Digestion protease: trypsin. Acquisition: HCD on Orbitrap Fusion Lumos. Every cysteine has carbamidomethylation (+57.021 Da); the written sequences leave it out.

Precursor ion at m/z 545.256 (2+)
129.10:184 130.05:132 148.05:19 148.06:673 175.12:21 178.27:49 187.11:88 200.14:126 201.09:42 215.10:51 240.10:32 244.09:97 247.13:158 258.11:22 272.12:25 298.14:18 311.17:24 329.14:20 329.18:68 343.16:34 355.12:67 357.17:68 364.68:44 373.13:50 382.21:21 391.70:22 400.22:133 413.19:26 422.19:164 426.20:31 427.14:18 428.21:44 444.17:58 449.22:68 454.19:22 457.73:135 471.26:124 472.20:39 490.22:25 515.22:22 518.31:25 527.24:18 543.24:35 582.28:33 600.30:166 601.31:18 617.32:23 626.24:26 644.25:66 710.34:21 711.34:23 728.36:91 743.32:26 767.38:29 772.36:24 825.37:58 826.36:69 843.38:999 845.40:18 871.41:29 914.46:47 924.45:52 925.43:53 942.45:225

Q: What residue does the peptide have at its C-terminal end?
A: Glutamate, E.

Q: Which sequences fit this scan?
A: AKEAAEQDVE
Confidence: near certain

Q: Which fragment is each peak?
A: 148.06: y(1) | 247.13: y(2) | 490.22: y(4) | 200.14: b(2) | 329.18: b(3) | 400.22: b(4) | 471.26: b(5) | 600.30: b(6) | 728.36: b(7) | 364.68: b(7)++ | 843.38: b(8) | 422.19: b(8)++ | 942.45: b(9) | 130.05: y(1)-H2O | 472.20: y(4)-H2O | 743.32: y(7)-H2O | 311.17: b(3)-H2O | 382.21: b(4)-H2O | 582.28: b(6)-H2O | 711.34: b(7)-NH3 | 825.37: b(8)-H2O | 826.36: b(8)-NH3 | 413.19: b(8)-H2O++ | 925.43: b(9)-NH3 | 914.46: a(9) | 187.11: internal DV-CO | 201.09: internal EA | 215.10: internal DV | 240.10: internal EQ-H2O | 244.09: internal QD | 258.11: internal EQ | 272.12: internal EAA | 329.14: internal AEQ | 343.16: internal QDV | 355.12: internal EQD-H2O | 373.13: internal EQD

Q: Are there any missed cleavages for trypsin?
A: The number of missed sites is 1: after K2.

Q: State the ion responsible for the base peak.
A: The identity of the m/z 843.38 peak is b(8): the first 8 residues (AKEAAEQD), charge 1+.